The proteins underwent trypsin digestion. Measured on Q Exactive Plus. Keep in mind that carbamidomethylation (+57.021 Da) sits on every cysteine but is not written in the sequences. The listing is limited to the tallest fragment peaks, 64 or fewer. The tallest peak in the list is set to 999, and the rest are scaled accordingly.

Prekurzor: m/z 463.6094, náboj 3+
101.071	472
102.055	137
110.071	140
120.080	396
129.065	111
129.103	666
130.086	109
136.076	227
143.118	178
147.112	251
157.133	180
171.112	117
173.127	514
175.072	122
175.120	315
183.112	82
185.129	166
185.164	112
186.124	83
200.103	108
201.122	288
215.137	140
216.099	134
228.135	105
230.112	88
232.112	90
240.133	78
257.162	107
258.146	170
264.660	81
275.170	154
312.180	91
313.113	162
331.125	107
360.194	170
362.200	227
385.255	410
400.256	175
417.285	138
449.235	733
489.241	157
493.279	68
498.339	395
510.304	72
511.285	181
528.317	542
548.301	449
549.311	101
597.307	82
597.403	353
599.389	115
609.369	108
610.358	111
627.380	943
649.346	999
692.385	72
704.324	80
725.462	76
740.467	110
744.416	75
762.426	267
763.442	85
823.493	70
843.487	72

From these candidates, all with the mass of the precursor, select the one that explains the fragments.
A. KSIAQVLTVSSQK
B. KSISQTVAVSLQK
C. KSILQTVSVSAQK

A = KSIAQVLTVSSQK.

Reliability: 0.99
Explained peaks:
147.112	y1
275.170	y2
362.200	y3
449.235	y4
548.301	y5
649.346	y6
762.426	y7
400.256	b4
528.317	b5
264.660	b5(2+)
627.380	b6
740.467	b7
129.103	y1-H2O
130.086	y1-NH3
257.162	y2-H2O
258.146	y2-NH3
744.416	y7-H2O
843.487	y8-H2O
510.304	b5-H2O
511.285	b5-NH3
609.369	b6-H2O
610.358	b6-NH3
823.493	b8-H2O
549.311	b11-NH3(2+)
599.389	a6
157.133	IA-CO internal
173.127	SI-CO internal
175.072	SS internal
183.112	SI-H2O internal
185.129	IA internal
200.103	AQ internal
201.122	SI internal
215.137	LT internal
216.099	SQ internal
228.135	QV internal
101.071	immonium Q